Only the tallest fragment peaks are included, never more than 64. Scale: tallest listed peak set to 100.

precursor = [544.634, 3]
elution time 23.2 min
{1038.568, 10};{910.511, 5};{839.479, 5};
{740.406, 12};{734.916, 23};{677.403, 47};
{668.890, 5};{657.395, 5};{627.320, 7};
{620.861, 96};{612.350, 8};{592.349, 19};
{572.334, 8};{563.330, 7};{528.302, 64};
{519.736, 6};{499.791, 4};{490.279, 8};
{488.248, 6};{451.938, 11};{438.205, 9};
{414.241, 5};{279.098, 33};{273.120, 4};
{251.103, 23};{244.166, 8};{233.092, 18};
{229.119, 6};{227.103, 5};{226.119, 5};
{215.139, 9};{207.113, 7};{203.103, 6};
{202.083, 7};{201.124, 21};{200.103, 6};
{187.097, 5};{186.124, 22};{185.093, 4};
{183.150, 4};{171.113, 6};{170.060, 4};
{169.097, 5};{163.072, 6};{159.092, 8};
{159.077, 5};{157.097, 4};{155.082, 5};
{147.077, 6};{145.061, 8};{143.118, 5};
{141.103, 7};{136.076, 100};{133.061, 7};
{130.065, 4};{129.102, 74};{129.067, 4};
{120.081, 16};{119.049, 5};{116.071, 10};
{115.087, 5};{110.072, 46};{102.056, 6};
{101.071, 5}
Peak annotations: 116.071 is y1, 488.248 is y4, 499.791 is y9^2+, 528.302 is y10^2+, 592.349 is y11^2+, 620.861 is y12^2+, 414.241 is y12^3+, 677.403 is y13^2+, 451.938 is y13^3+, 734.916 is y14^2+, 490.279 is y14^3+, 279.098 is b2, 227.103 is y2-18, 627.320 is y5-17, 740.406 is y6-17, 839.479 is y7-17, 910.511 is y8-17, 1038.568 is y10-17, 612.350 is y12-17^2+, 668.890 is y13-17^2+, 251.103 is a2, 101.071 is GA-28 internal, 129.067 is GA internal, 143.118 is LG-28 internal, 171.113 is LG internal, 186.124 is GK internal, 200.103 is GAA internal, 201.124 is DL-28 internal, 229.119 is DL internal, 102.056 is imm. E, 136.076 is imm. Y
Candidate sequences:
- YDLGKGAAVIRSREP: 99%
Mods: none
Share of listed intensity explained: 64%
Bond coverage: 8 of 14
From protein: Agrin (AGRN, O00468)
Neutral mass: 1630.880 Da
Residues whose order the peaks leave open: A7-R11, S12-E14

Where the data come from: The sample originates from Homo sapiens. Recorded for this sample: strain: EBV-transformed B-lymphoblastoid cell line; material: cells; medium: RPMI with 10% fetal calf serum; extract: HLA-DQ bound peptides, anti-DQ affinity purification and acid elution; method: nano-LC C18, Q Exactive data-dependent acquisition, positive mode. Fragmentation used: HCD.